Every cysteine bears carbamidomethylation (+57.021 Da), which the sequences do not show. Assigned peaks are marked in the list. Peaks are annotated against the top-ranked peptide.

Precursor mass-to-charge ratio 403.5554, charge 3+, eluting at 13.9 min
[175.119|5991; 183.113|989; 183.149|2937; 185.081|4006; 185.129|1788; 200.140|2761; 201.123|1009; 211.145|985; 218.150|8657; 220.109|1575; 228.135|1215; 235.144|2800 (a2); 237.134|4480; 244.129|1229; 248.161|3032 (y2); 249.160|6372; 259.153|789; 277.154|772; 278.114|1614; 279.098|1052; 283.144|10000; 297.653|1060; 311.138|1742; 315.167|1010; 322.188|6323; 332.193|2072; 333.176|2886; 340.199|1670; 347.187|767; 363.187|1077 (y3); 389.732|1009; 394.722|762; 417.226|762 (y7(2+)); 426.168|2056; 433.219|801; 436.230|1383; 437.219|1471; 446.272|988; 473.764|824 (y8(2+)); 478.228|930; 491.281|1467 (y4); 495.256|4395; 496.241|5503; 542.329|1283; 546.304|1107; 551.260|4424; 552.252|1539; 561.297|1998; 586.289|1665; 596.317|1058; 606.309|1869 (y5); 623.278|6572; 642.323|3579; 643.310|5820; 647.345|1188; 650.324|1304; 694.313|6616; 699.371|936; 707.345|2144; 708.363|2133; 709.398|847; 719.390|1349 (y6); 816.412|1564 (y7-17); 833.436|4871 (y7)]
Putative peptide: VYINLDKDTK, probability 0.90
Modified residues: none
Calculated mass: 1207.6449 Da
Precursor error: -0.4 ppm
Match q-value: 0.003
Order taken from the database: V1-Y2, T9-K10

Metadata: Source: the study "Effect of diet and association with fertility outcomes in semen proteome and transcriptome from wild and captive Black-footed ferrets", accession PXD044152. Sample origin: Mustela nigripes. The proteins were cleaved with trypsin.